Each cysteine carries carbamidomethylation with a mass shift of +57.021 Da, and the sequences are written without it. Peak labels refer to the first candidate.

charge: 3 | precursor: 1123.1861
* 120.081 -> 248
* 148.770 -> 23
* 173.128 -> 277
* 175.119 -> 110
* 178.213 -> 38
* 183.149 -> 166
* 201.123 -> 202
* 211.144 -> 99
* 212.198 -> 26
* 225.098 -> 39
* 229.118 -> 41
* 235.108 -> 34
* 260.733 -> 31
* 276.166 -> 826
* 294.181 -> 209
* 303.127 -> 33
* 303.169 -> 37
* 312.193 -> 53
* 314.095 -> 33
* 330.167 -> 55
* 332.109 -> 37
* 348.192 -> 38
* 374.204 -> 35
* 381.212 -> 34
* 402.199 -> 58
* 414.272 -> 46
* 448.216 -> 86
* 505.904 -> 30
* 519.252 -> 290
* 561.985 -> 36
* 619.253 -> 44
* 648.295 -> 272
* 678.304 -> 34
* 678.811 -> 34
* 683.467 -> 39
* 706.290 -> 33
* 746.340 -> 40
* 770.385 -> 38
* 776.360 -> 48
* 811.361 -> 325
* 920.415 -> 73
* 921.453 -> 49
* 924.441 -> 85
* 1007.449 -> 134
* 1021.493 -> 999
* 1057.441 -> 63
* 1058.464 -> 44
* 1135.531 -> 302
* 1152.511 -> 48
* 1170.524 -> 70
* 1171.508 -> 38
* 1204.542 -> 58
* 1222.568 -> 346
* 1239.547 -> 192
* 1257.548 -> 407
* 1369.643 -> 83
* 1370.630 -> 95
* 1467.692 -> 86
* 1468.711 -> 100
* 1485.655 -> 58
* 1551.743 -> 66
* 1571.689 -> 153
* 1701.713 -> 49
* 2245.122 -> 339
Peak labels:
120.081 immonium F
173.128 a2+
175.119 y1+
183.149 int PI-CO
201.123 b2+
211.144 int PI
225.098 int SH
229.118 int VE
235.108 int FS
276.166 y2+
294.181 int PIT-H2O
312.193 int PIT
330.167 int TVE
332.109 int ESD
348.192 b3+
374.204 int PLY
448.216 y4+
519.252 y5+
648.295 y6+
811.361 y7+
920.415 b9+
924.441 y8+
1007.449 b10+
1021.493 y9+
1135.531 y10+
1152.511 b11-H2O+
1170.524 b11+
1204.542 y11-H2O+
1222.568 y11+
1239.547 b12-H2O+
1257.548 b12+
1369.643 y12+
1467.692 b14+
1571.689 y14+
Best candidate: SLFGFSGSHSYSPITVESDFSNPLYEAGDTR
P(correct): 99%
Theoretical neutral mass: 3366.5317 Da
Share of listed intensity explained: 80%
Backbone bonds with an ion: 19 of 30
Order taken from the database: S1-L2, G4-H9, P13-I14, T15-E17, S18-D19, G28-D29

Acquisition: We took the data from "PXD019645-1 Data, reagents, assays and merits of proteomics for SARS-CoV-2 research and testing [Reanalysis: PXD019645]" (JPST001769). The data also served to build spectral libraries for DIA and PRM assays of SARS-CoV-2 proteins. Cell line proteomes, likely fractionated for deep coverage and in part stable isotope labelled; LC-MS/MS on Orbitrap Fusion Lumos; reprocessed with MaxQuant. Peptides were produced with trypsin as the protease. The instrument in this experiment was Orbitrap Fusion Lumos.